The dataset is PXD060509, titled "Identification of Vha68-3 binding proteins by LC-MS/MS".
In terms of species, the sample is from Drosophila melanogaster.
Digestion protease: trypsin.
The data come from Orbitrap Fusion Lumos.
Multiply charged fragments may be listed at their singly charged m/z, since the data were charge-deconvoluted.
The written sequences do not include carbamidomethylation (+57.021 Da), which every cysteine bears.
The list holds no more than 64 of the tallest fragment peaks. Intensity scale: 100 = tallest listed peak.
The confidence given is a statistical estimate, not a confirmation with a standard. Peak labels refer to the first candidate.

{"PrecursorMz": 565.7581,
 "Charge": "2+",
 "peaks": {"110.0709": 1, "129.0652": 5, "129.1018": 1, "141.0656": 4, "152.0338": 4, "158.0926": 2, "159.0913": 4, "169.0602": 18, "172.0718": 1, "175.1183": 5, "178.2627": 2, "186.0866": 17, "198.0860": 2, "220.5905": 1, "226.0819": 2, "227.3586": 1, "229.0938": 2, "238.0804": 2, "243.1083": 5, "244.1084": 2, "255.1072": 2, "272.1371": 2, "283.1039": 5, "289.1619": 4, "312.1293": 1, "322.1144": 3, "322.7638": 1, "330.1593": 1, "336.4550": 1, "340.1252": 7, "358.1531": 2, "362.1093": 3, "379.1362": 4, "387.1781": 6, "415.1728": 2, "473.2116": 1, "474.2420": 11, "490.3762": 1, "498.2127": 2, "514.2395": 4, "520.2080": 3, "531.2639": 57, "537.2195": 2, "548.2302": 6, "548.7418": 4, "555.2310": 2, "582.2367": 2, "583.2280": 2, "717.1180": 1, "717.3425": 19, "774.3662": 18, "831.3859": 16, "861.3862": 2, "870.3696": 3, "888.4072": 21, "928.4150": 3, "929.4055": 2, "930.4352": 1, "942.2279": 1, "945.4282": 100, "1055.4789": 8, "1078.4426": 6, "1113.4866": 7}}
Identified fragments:
175.1183	y1 +R
289.1619	y2 +N
474.2420	y4 +GQ
531.2639	y5 +G
717.3425	y6 +W
774.3662	y7 +G
831.3859	y8 +G
888.4072	y9 +G
945.4282	y10 +G
186.0866	b2 +GQ
243.1083	b3 +G
272.1371	y2-NH3
514.2395	y5-NH3
169.0602	b2-NH3
226.0819	b3-NH3
283.1039	b4-NH3
340.1252	b5-NH3
582.2367	b7-H2O
583.2280	b7-NH3
158.0926	a2
172.0718	int. GGG
229.0938	int. GGGG
244.1084	int. GW
358.1531	int. GGGW
159.0913	Imm-W
Putative peptide: GQGGGGWGGQNR [0.99]
Modifications: none | Formula: C45H67N19O16 | Theoretical neutral mass: 1129.5013 Da | Precursor error: +0.3 ppm | Share of listed intensity explained: 76% | Bonds covered: 9 of 11 | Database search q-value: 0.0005 | Protein: Heterogeneous nuclear ribonucleoprotein 87F (Hrb87F, P48810) | Location: 220-231 | Organism: Drosophila melanogaster | Residues the ladder does not order: G1-Q2, G9-Q10